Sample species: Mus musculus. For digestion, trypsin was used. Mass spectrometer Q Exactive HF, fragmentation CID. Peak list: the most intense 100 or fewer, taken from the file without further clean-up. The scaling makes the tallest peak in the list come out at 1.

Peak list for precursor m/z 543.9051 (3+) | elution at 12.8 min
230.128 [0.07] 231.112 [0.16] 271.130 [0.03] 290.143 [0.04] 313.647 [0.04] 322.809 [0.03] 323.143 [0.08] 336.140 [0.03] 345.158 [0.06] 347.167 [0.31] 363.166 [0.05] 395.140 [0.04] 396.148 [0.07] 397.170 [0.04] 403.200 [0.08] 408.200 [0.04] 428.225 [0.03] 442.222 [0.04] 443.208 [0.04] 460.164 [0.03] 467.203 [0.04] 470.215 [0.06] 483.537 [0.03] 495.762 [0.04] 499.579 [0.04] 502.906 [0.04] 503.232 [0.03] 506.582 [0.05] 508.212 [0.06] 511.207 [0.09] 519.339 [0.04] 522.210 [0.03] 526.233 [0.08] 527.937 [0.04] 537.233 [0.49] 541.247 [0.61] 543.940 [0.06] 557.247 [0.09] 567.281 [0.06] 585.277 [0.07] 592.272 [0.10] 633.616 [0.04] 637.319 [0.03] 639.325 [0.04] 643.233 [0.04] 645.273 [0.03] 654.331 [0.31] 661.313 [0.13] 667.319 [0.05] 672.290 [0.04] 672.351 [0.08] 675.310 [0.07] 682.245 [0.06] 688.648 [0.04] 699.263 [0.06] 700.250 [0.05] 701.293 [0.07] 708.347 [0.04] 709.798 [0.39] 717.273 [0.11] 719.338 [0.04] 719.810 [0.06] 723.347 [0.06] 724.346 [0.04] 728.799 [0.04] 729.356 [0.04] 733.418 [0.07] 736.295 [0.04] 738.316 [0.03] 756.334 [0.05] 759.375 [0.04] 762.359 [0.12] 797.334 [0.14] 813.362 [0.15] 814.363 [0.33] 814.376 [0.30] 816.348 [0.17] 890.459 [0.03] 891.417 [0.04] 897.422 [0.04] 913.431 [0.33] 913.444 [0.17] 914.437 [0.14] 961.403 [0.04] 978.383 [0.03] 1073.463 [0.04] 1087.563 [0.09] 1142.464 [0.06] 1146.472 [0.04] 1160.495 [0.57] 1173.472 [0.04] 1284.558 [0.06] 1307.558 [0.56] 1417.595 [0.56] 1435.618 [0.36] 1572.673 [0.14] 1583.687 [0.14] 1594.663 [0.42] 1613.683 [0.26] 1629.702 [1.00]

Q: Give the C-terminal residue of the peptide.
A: Arginine (R).

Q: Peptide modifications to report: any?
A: Yes, the peptide has carbamidomethylation on C6, carbamidomethylation on C8 and carbamidomethylation on H10.

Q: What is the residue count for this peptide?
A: Length: 13 residues.

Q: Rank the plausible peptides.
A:
  GHQFSC[+57.0215]VC[+57.0215]LH[+57.0215]GDR | 0.90

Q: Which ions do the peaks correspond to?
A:
| m/z | ion |
|---|---|
| 1629.702 | precursor+ |
| 541.247 | y4+ |
| 1160.495 | y9+ |
| 1307.558 | y10+ |
| 1417.595 | y11-H2O+ |
| 537.233 | y8++ |
| 709.798 | y11-NH3++ |
| 1435.618 | y11+ |
| 814.363 | y6+ |
| 913.431 | y7+ |
| 347.167 | y3+ |
| 654.331 | y5+ |
| 816.348 | b7+ |
| 797.334 | y6-NH3+ |
| 1572.673 | y12+ |
| 914.437 | y7+ isotope |
| 717.273 | b6+ |
| 557.247 | b5+ |
| 323.143 | b3+ |
| 345.158 | internal QFS-H2O |
| 699.263 | b6-H2O+ |
| 470.215 | b4+ |
| 700.250 | b6-NH3+ |
| 363.166 | internal QFS |
| 1073.463 | y8+ |
| 290.143 | y2+ |
| 442.222 | a4+ |
| 395.140 | internal FSC[+57.0215] |
| 271.130 | y4++ |
| 645.273 | y10-H2O++ |

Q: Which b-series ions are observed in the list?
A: b3, b4, b5, b6 and b7.

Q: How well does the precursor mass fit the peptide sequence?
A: We calculate m/z 543.9052, so the error is -0.1 ppm.

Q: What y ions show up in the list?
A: y2, y3, y4, y5, y6, y7, y8, y9, y10, y11 and y12.